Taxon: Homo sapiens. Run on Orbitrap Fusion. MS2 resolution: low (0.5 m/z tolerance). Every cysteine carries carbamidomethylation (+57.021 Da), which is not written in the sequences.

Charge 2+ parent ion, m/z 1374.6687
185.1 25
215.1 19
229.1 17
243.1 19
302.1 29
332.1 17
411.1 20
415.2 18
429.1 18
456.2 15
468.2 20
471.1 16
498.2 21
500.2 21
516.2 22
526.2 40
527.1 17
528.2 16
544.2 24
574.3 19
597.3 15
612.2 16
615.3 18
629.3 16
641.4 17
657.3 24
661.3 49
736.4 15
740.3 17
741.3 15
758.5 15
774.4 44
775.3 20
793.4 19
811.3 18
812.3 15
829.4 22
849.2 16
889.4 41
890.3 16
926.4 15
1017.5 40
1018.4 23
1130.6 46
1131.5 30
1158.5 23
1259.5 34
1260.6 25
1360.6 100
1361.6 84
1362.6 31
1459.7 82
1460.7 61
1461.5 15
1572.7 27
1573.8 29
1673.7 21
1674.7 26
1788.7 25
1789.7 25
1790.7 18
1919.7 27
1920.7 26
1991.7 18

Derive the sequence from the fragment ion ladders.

Neutral mass 2747.323 Da (precursor m/z 1374.6687, 2+).

y ladder (C-terminus first), start = water + proton (19.018):
y(n) 185.1: +166.1 = a gap that this step does not resolve
y(n) 332.1: +147.0 = F
y(n) 574.3: +242.2 = a gap consistent with E + L/I, or K/Q + N
y(n) 661.3: +87.0 = S
y(n) 774.4: +113.1 = L/I
y(n) 889.4: +115.0 = D
y(n) 1017.5: +128.1 = K/Q
y(n) 1130.6: +113.1 = L/I
y(n) 1259.5: +128.9 = E
y(n) 1360.6: +101.1 = T
y(n) 1459.7: +99.1 = V
y(n) 1572.7: +113.0 = L/I
y(n) 1788.7: +216.0 = a gap consistent with D + T, or E + S
Remainder from the last y ion to MH+: 959.6 = a gap that this step does not resolve

Starting from a proton (1.007), the b series reads from the N-terminus:
b2 243.1: +242.1 = a gap consistent with E + L/I, or K/Q + N
b(n) 429.1: +186.0 = a gap consistent with W, or A + D, or E + G, or S + V
b(n) 544.2: +115.1 = D
b(n) 657.3: +113.1 = L/I
b(n) 758.5: +101.2 = T
b(n) 829.4: +70.9 = A

From b 829.4, y 1788.7 and the neutral mass: 131.2 = M

Combined: [242.1 Da][186.0 Da]DLTAM[216.0 Da]LVTEL(K/Q)DLS[242.2 Da]F[166.1 Da]. These steps give only the mass of each gap. Mass does not tell L from I, so L stands for either.

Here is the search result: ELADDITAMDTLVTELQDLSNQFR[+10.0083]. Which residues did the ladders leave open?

242.1 = EL (calculated 242.127)
186.0 = AD (calculated 186.064)
216.0 = DT (calculated 216.075)
242.2 = NQ (calculated 242.102)
166.1 = R[+10.0083] (calculated 166.109)
Total: 2747.320 Da calculated, 2747.323 Da from the precursor.

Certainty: very high
Annotation:
1360.6 → y11
1361.6 → y11+i
1459.7 → y12
1460.7 → y12+i
661.3 → y5
1130.6 → y9
774.4 → y6
889.4 → y7
526.2 → b5-H2O
1017.5 → y8
1259.5 → y10
1131.5 → y9+i
1573.8 → y13+i
1572.7 → y13
1260.6 → y10+i
185.1 → y1
1788.7 → y15
1789.7 → y15+i
544.2 → b5
657.3 → b6
1018.4 → y8+i
1158.5 → b11-H2O
829.4 → b8
516.2 → a5
411.1 → b4-H2O
775.3 → y6+i
574.3 → y4
243.1 → b2
215.1 → a2
429.1 → b4
811.3 → b8-H2O
332.1 → y2
527.1 → b5-H2O+i
740.3 → b7-H2O
629.3 → a6
890.3 → y7+i
758.5 → b7